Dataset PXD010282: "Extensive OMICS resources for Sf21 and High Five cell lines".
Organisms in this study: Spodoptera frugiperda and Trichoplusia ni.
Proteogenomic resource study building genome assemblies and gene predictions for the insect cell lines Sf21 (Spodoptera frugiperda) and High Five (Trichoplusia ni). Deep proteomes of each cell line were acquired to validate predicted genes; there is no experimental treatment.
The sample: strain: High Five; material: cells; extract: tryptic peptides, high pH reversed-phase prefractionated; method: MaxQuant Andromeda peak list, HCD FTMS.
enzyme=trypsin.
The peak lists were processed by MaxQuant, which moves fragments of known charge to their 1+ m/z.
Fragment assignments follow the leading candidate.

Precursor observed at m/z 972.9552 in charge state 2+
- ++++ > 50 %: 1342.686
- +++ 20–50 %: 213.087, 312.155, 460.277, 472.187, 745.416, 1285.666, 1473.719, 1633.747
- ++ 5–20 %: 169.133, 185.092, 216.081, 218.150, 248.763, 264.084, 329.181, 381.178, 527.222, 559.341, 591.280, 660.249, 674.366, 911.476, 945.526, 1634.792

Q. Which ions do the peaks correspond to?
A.
185.092,a2
213.087,b2
218.150,y2
312.155,b3
329.181,y3-H2O
460.277,y4
472.187,b4
559.341,y5
660.249,b6
674.366,y6
745.416,y7
945.526,y9
1285.666,y12
1342.686,y13
1473.719,y14
1633.747,y15

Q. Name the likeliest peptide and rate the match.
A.
1) DPVC[+57.0215]MGPENTVADVLEAK (99%)

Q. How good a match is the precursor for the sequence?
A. The error is -0.5 ppm, given a calculated m/z of 972.9557.

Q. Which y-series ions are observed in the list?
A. y2, y4, y5, y6, y7, y9, y12, y13, y14 and y15.

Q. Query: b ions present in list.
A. b2, b3, b4 and b6.